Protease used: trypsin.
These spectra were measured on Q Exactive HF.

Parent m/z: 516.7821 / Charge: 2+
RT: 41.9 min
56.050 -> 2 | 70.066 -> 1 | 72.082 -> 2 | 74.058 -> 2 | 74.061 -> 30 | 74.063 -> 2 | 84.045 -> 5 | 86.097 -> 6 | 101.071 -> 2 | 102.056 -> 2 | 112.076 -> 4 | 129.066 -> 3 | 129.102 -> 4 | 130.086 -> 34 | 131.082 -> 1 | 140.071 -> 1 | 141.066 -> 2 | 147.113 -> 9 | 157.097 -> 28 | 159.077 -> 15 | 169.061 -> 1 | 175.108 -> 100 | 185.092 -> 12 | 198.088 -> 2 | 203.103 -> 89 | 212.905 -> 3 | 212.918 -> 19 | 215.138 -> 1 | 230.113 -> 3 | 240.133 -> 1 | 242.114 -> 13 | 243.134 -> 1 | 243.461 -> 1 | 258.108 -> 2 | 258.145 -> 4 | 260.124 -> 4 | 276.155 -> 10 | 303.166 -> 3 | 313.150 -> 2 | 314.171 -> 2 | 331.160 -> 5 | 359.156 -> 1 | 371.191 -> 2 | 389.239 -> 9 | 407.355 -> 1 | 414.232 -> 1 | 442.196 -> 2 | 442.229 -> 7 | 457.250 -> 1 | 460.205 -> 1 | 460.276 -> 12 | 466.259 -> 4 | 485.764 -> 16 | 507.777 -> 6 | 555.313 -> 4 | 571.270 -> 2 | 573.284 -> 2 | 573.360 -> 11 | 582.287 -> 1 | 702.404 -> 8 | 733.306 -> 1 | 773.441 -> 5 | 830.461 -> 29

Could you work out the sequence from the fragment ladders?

The precursor has m/z 516.7821 and charge 2+, which gives a neutral mass of 1031.550 Da.

y ions: C-terminus first, starting mass water plus a proton (19.018):
y1 147.113: +128.095 = K
y2 276.155: +129.042 = E
y3 389.239: +113.084 = L/I
y4 460.276: +71.037 = A
y5 573.360: +113.084 = L/I
y6 702.404: +129.044 = E
y7 773.441: +71.037 = A
y8 830.461: +57.020 = G
Step from the final y ion to the whole peptide (MH+): 202.10 = possibly A + M, or T + T

b series read N-terminus first; origin at a proton (1.007):
b2 203.103: +202.096 = possibly A + M, or T + T
b3 260.124: +57.021 = G
b4 331.160: +71.036 = A
b5 460.205: +129.045 = E
b6 573.284: +113.079 = L/I

Combined: (202.096 Da)GAELALEK. These steps give only the mass of each gap. Read L as L or I.

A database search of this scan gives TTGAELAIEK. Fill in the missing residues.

The gap of 202.096 is TT, calculated 202.095.
Peptide mass: 1031.550 Da (calculated).

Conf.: 99%
Peak annotations:
* 175.108 = a2
* 203.103 = b2
* 130.086 = y1-17
* 74.061 = a1
* 830.461 = y8
* 159.077 = int(TG)
* 242.114 = b3-18
* 460.276 = y4
* 185.092 = b2-18
* 573.360 = y5
* 276.155 = y2
* 389.239 = y3
* 147.113 = y1
* 702.404 = y6
* 507.777 = p-18^2
* 86.097 = immonium L/I
* 331.160 = b4
* 773.441 = y7
* 84.045 = immonium E-18
* 258.145 = y2-18
* 260.124 = b3
* 129.102 = y1-18
* 466.259 = y9^2
* 303.166 = a4
* 129.066 = int(GA)
* 230.113 = int(TGA)
* 258.108 = int(GAE)
* 314.171 = int(AEL)
* 442.196 = b5-18
* 371.191 = int(GAEL)
* 141.066 = int(TG-18)
* 101.071 = int(GA-28)
* 313.150 = b4-18
* 102.056 = immonium E
* 573.284 = b6
* 457.250 = y9-18^2
* 131.082 = int(TG-28)
* 460.205 = b5
* 359.156 = int(TGAE)
* 215.138 = int(EL-28)
* 243.134 = int(EL)